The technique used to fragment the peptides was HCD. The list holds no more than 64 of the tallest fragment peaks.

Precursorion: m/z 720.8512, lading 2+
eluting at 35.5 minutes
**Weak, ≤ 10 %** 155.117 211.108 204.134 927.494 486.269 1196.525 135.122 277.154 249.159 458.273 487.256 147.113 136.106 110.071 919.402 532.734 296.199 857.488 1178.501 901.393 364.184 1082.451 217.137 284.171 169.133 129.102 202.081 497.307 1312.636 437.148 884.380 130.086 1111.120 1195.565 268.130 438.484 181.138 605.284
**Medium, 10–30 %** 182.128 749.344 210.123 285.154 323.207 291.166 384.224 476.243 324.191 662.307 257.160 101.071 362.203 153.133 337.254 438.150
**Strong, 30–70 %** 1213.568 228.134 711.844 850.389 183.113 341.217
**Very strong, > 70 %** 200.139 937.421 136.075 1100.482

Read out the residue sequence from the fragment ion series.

With m/z 720.8512 and charge 2+, the precursor has a neutral mass of 1439.688 Da.

y series read C-terminus first; origin at water plus a proton (19.018):
y1 147.113: +128.095 = K
y2 204.134: +57.021 = G
y3 291.166: +87.032 = S
y4 362.203: +71.037 = A
y5 476.243: +114.040 = N
y6 605.284: +129.041 = E
y7 662.307: +57.023 = G
y8 749.344: +87.037 = S
y9 850.389: +101.045 = T
y10 937.421: +87.032 = S
y11 1100.482: +163.061 = Y
y12 1213.568: +113.086 = L/I
y13 1312.636: +99.068 = V
Gap between the last y ion and the whole peptide (MH+): 128.06 = Q

b ions: N-terminus first, starting mass one proton (1.007):
b2 228.134: +227.127 = a gap that fits A + R, or L/I + N, or Q + V (order open)
b3 341.217: +113.083 = L/I

This spectrum was matched to QVLYSTSGENASGK, which has a computed mass of 1439.689 Da. The mass differences alone cannot distinguish L from I.

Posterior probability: 99%
Fragment annotation: 200.139 a2, 937.421 y10, 136.075 imm Y, 1100.482 y11, 1213.568 y12, 228.134 b2, 711.844 p-H2O^2, 850.389 y9, 341.217 b3, 749.344 y8, 210.123 b2-H2O, 323.207 b3-H2O, 291.166 y3, 476.243 y5, 324.191 b3-NH3, 662.307 y7, 101.071 a1, 362.203 y4, 211.108 b2-NH3, 204.134 y2, 486.269 b4-H2O, 277.154 internal LY, 249.159 internal LY-CO, 487.256 b4-NH3, 147.113 y1, 919.402 y10-H2O, 364.184 internal LYS, 129.102 y1-H2O, 1312.636 y13, 130.086 y1-NH3, 1195.565 y12-H2O, 605.284 y6